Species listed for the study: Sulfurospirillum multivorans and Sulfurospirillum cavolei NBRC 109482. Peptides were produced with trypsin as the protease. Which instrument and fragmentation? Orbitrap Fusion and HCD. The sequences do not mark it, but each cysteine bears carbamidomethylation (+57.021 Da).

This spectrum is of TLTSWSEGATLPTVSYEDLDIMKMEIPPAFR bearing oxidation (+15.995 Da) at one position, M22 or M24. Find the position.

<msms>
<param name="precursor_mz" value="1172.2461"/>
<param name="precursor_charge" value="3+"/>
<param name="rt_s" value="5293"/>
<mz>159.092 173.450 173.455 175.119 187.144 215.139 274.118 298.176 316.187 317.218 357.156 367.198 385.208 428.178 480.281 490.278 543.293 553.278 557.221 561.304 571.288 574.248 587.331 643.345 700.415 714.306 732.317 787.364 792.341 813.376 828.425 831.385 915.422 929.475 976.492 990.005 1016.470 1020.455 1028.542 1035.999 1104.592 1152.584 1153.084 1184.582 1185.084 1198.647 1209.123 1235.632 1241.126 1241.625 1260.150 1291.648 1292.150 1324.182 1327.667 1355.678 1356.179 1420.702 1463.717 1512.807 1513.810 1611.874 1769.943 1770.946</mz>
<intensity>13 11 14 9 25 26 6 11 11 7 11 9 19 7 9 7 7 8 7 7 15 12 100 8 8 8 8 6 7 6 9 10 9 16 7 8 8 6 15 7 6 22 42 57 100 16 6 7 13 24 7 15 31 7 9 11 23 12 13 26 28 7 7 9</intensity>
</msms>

Site assignment: M24 (TLTSWSEGATLPTVSYEDLDIMKM[Oxidation]EIPPAFR). Fits M24, not M22: y8 at 976.492 and y9 at 1104.592.

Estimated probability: 0.99
Peak identities: imm W 159.092, y1 175.119, a2 187.144, b2 215.139, int. SW 274.118, b3-H2O 298.176, b3 316.187, b4-H2O 385.208, y4 490.278, b5-H2O 571.288, y5 587.331, y6 700.415, b7-H2O 787.364, b9-H2O 915.422, y8 976.492, b10-H2O 1016.470, y17²⁺ 1035.999, y9 1104.592, y20-CH4SO²⁺ 1152.584, y20-CH4SO²⁺ isotope 1153.084, y20²⁺ 1184.582, y20²⁺ isotope 1185.084, y21-CH4SO²⁺ 1209.123, y10 1235.632, y21²⁺ 1241.126, y21²⁺ isotope 1241.625, y22²⁺ 1291.648, y22²⁺ isotope 1292.150, y24²⁺ 1355.678, y24²⁺ isotope 1356.179